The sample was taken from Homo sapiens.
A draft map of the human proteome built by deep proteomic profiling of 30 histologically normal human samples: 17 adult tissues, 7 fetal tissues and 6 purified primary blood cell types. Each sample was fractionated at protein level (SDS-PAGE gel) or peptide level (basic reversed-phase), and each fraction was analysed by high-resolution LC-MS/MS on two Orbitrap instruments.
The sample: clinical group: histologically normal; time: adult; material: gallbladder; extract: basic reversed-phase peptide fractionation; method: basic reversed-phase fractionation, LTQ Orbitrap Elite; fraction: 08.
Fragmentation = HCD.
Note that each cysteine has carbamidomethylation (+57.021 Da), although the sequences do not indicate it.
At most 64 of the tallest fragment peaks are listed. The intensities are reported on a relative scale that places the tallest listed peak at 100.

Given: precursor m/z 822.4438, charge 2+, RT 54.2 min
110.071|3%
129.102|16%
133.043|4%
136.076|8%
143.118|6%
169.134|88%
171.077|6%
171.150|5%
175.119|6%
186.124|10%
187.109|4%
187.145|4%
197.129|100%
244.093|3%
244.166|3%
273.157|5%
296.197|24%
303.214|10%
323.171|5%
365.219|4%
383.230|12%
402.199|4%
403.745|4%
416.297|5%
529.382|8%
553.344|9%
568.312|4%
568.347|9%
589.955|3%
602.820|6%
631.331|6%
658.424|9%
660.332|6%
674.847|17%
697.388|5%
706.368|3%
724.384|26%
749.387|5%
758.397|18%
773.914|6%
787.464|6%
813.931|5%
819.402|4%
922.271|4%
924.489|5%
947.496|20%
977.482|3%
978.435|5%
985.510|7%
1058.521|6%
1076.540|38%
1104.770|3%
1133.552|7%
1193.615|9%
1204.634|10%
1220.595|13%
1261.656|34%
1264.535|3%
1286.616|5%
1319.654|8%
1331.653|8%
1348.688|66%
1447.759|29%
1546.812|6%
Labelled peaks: 303.214 = y2 +RK; 416.297 = y3 +I; 529.382 = y4 +I; 658.424 = y5 +E; 787.464 = y6 +E; 947.496 = y7 +C; 1076.540 = y8 +E; 1204.634 = y9 +K; 602.820 = y9(2+); 1261.656 = y10 +G; 631.331 = y10(2+); 1348.688 = y11 +S; 674.847 = y11(2+); 1447.759 = y12 +V; 724.384 = y12(2+); 1546.812 = y13 +V; 773.914 = y13(2+); 197.129 = b2 +PV; 296.197 = b3 +V; 383.230 = b4 +S; 568.347 = b6 +GK; 697.388 = b7 +E; 749.387 = b13(2+); 129.102 = y1-H2O; 1058.521 = y8-H2O; 1331.653 = y11-NH3; 365.219 = b4-H2O; 169.134 = a2; 813.931 = precursor-NH3(2+); 186.124 = int. GK; 187.109 = int. VS; 273.157 = int. SGK; 402.199 = int. SGKE; 133.043 = imm. C(cam)
Match: PVVSGKECEEIIRK (confident, 99%)
Chemical formula: C70H122N20O23S
Calculated mass: 1642.8712 Da
Mass error: +1.1 ppm
Source protein: Fibrinogen beta chain (FGB, P02675)
Protein positions: 234-247
Species: Homo sapiens
Observed mass: 1642.873 Da
Order not shown by the fragments: none